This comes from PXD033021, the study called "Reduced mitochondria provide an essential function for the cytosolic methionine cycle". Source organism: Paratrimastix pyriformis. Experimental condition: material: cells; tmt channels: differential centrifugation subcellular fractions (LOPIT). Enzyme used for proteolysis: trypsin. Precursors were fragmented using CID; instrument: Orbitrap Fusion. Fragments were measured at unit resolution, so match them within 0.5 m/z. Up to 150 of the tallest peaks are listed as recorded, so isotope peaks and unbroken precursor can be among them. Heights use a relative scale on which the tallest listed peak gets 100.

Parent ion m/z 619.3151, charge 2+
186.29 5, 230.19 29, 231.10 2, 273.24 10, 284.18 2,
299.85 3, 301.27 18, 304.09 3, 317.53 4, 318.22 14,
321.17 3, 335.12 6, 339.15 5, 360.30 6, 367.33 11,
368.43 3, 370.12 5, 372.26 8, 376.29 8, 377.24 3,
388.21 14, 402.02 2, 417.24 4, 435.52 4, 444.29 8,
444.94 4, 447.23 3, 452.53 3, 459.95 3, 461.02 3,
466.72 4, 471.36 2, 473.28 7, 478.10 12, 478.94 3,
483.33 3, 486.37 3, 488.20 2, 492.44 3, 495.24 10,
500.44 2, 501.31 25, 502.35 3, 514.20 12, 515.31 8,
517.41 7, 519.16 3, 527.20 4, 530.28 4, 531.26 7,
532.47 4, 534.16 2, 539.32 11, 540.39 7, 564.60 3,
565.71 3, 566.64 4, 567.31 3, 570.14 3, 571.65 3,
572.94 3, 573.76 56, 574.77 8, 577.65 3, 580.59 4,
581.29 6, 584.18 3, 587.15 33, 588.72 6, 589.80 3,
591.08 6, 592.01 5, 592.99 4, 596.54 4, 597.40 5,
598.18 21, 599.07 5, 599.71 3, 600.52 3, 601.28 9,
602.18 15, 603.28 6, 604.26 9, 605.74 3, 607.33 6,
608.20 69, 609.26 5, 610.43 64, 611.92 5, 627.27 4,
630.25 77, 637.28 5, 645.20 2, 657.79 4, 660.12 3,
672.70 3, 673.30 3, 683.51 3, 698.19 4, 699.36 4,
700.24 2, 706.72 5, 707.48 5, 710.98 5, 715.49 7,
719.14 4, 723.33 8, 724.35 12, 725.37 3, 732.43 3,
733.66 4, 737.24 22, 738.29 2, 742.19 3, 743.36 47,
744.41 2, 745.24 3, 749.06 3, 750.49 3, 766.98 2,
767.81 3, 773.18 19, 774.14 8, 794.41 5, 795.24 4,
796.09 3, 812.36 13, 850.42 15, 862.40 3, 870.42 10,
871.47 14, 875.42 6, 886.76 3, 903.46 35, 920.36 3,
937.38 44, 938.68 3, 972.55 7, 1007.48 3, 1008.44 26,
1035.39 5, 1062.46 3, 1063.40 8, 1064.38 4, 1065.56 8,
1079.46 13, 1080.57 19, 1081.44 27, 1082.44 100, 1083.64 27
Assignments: 335.12 is y2+ | 495.24 is y3+ | 608.20 is y4+ | 737.24 is y5+ | 850.42 is y6+ | 937.38 is y7+ | 301.27 is b1+ | 388.21 is b2+ | 501.31 is b3+ | 630.25 is b4+ | 743.36 is b5+ | 903.46 is b6+ | 1063.40 is b7+ | 478.10 is y3-NH3+ | 483.33 is b3-H2O+ | 273.24 is a1+ | 473.28 is a3+ | 610.43 is precursor-H2O++ | 478.94 is y3-NH3+ isotope | 502.35 is b3+ isotope | 609.26 is y4+ isotope | 738.29 is y5+ isotope | 744.41 is b5+ isotope | 1064.38 is b7+ isotope
Peptide call: (+229.16)-ASLELC(+57.02)C(+57.02)R
Estimated confidence: firm
Next best: nothing close
Modified residues: a TMT 6/10/11-plex tag on the N-terminus, carbamidomethylation on C6 and carbamidomethylation on C7
Chemical formula: C47[13C]4H89N14[15N]O16S2
Theoretical neutral mass: 1236.6158 Da
Error: -0.1 ppm
Matched intensity: 35%
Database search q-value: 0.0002
Protein: Glycosyl group 1 family protein (PAPYR_8754, A0ABQ8UA14)
Residues: 2214-2221
Species: Paratrimastix pyriformis